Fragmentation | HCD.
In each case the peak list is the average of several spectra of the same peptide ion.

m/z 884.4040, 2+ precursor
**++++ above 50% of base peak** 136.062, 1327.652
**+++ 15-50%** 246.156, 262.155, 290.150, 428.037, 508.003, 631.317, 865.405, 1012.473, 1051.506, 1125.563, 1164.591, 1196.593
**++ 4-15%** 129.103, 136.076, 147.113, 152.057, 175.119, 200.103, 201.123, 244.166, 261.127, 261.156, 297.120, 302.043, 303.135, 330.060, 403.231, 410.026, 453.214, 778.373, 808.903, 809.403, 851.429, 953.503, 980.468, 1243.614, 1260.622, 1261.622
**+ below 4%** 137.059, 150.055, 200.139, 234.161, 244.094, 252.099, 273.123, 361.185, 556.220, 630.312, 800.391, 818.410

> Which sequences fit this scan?
E(pyro)NAQM(ox)ALFSPYDVER
Est. probability: 0.99
Alternative assignments: none in contention

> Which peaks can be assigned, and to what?
1012.473 y8; 865.405 y7; 1196.593 y10; 1125.563 y9; 175.119 y1; 778.373 y6; 297.120 b3; 136.076 imm. Y; 403.231 y3

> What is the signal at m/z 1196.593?
The ion y10 gives the peak at m/z 1196.593; it corresponds to the last 10 residues (ALFSPYDVER), charge 1+.

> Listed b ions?
b3.

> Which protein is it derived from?
Ribonucleoside-diphosphate reductase 2 subunit alpha (nrdE, P39452), residues 302 to 316.